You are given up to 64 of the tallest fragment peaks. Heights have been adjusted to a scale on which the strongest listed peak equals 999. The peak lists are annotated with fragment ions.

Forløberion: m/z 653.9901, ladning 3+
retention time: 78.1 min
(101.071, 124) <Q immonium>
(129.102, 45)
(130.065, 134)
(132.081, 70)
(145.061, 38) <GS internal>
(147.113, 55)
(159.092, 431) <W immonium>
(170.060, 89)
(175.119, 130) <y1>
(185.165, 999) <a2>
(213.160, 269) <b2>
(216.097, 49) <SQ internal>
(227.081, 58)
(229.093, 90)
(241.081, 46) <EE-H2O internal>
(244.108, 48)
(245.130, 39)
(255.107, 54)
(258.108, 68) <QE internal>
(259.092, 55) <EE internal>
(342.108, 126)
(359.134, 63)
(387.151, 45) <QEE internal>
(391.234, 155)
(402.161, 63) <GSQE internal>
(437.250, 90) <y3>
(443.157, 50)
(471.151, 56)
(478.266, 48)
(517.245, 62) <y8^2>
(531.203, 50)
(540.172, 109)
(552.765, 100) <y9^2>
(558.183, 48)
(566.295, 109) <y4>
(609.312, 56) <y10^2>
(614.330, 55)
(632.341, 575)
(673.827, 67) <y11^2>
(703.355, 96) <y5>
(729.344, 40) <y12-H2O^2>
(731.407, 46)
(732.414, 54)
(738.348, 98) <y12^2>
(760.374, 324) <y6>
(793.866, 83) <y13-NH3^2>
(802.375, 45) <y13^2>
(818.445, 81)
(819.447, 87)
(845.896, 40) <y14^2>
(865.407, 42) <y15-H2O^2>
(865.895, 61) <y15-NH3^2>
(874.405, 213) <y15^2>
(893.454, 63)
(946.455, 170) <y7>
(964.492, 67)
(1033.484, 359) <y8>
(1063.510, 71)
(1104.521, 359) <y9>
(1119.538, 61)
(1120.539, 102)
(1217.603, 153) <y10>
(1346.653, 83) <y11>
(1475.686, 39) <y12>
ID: LVGSQEELASWGHEYVR (99%)
Modifications: none | Intensity explained: 65% | Bond coverage: 14 of 16 | Organism: Homo sapiens | Order taken from the database: L1-V2, Y15-V16
Probable co-eluting peptide: WGDESVPGSPFK [z=2] - 147.113 y1 | 244.108 b2 | 359.134 b3 | 391.234 y3 | 478.266 y4 | 632.341 y6 | 731.407 y7 | 818.445 y8 | 1119.538 y11

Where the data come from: Derived from Homo sapiens. The sample: strain: U2OS; material: cells. Proteins were cut into peptides with trypsin. Measurements were performed with Q Exactive as the instrument.